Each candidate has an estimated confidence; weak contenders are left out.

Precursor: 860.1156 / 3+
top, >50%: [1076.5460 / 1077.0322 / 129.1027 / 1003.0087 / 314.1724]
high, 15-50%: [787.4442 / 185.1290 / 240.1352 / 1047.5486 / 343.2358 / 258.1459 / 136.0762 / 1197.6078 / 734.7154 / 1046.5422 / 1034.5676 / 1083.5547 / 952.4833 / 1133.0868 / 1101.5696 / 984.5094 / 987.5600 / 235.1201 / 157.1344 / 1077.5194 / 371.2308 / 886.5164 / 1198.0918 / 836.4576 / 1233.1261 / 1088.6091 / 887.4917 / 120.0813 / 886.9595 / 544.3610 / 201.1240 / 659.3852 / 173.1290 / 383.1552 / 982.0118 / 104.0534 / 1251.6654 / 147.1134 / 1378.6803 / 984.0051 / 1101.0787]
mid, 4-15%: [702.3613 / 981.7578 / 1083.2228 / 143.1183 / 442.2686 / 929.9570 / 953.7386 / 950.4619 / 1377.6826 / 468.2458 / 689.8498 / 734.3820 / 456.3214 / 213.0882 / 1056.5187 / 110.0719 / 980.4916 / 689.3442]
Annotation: 147.1134 = y1, 886.9595 = y14 2+, 952.4833 = y15 2+, 1003.0087 = y16 2+, 1076.5460 = y17 2+, 1133.0868 = y18 2+, 1197.6078 = y19 2+, 1233.1261 = y20 2+, 185.1290 = b2, 314.1724 = b3, 129.1027 = y1-H2O, 1077.5194 = b18-H2O 2+, 157.1344 = a2, 104.0534 = imm(M), 110.0719 = imm(H), 120.0813 = imm(F)
Top candidate: IAEIFTMTAEQEREHAKWLFK
Confidence in the match: 90%
Error: +7.7 ppm | Explained intensity: 34% | Bonds covered: 8 of 20 | Protein: Rubrerythrin (MMP0633, Q6LZJ4) | Measured neutral mass: 2577.325 Da | Order not fixed by the main ion series: T8-F20
Looks chimeric with: LSGILAFSEKPLVSSDFKGDPHSSIVEAEYTTVQDGRLAK (5+, m/z 859.25): 201.1240 = b2, 258.1459 = b3, 371.2308 = b4, 544.3610 = y5, 659.3852 = y6, 787.4442 = y7, 886.5164 = y8, 987.5600 = y9, 1088.6091 = y10

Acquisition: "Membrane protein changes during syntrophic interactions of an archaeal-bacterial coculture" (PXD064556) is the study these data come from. Organisms in this study: Nitratidesulfovibrio vulgaris str. Hildenborough and Methanococcus maripaludis S2. Recorded for this sample: material: whole cells; medium: CCMA medium, anaerobic, 37 °C; time: stationary phase. The protease used was trypsin. Spectra were recorded on Orbitrap Exploris 480 using HCD fragmentation.